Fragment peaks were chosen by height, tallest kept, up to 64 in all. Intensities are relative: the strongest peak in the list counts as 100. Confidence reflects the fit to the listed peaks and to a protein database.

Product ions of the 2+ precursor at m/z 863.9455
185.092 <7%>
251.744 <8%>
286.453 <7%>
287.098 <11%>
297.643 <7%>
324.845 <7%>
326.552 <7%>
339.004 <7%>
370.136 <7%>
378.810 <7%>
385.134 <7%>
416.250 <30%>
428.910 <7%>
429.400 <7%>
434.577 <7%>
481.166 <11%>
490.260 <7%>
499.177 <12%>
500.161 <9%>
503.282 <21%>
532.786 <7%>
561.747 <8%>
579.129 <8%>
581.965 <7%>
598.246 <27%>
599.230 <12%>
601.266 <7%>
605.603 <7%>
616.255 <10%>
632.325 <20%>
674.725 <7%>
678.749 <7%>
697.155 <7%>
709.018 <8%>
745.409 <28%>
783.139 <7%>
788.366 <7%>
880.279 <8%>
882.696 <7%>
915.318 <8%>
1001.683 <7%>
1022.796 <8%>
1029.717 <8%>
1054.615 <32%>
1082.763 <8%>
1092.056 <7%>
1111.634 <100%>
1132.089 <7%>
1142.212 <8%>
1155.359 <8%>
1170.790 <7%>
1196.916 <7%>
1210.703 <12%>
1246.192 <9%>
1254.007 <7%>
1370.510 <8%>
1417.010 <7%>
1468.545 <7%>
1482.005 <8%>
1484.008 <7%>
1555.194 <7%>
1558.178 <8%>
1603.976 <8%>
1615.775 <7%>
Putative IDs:
#1 ETGDNVGPLVIESPTAK | probable
Chemical formula: C74H123N19O28
Monoisotopic mass: 1725.8785 Da
Mass error: -1.2 ppm
Bonds covered: 7 of 16
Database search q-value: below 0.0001
Protein match: Iron-binding zinc finger CDGSH type domain-containing protein (CHLRE_01g050550v5, A8HND3)
Protein positions: 80-96
Protein's organism: Chlamydomonas reinhardtii
Order taken from the database: E1-N5, P8-V10, P14-K17
Fragment matches:
185.092 <7%> SP internal
251.744 <8%> n/a
286.453 <7%> n/a
287.098 <11%> GDN internal
297.643 <7%> n/a
324.845 <7%> n/a
326.552 <7%> n/a
339.004 <7%> n/a
370.136 <7%> n/a
378.810 <7%> n/a
385.134 <7%> b4-H2O
416.250 <30%> y4
428.910 <7%> n/a
429.400 <7%> n/a
434.577 <7%> n/a
481.166 <11%> n/a
490.260 <7%> n/a
499.177 <12%> b5-H2O
500.161 <9%> b5-NH3
503.282 <21%> y5
532.786 <7%> n/a
561.747 <8%> n/a
579.129 <8%> n/a
581.965 <7%> n/a
598.246 <27%> b6-H2O
599.230 <12%> b6-NH3
601.266 <7%> n/a
605.603 <7%> n/a
616.255 <10%> b6
632.325 <20%> y6
674.725 <7%> n/a
678.749 <7%> n/a
697.155 <7%> n/a
709.018 <8%> n/a
745.409 <28%> y7
783.139 <7%> n/a
788.366 <7%> n/a
880.279 <8%> n/a
882.696 <7%> n/a
915.318 <8%> n/a
1001.683 <7%> n/a
1022.796 <8%> n/a
1029.717 <8%> n/a
1054.615 <32%> y10
1082.763 <8%> n/a
1092.056 <7%> n/a
1111.634 <100%> y11
1132.089 <7%> n/a
1142.212 <8%> n/a
1155.359 <8%> n/a
1170.790 <7%> n/a
1196.916 <7%> n/a
1210.703 <12%> y12
1246.192 <9%> n/a
1254.007 <7%> n/a
1370.510 <8%> n/a
1417.010 <7%> n/a
1468.545 <7%> n/a
1482.005 <8%> n/a
1484.008 <7%> n/a
1555.194 <7%> n/a
1558.178 <8%> n/a
1603.976 <8%> n/a
1615.775 <7%> n/a

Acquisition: The sample derives from Chlamydomonas reinhardtii. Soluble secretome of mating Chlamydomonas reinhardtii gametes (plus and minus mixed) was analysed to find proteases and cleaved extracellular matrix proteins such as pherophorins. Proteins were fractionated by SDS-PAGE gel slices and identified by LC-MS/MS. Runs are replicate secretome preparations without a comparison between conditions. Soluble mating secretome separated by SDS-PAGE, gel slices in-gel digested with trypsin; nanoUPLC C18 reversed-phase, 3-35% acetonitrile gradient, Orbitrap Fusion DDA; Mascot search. Experimental condition: material: soluble secretome of mating gametes; extract: SDS-PAGE gel slice, tryptic digest. The protease here was trypsin. The experiment used Orbitrap Fusion as its mass spectrometer.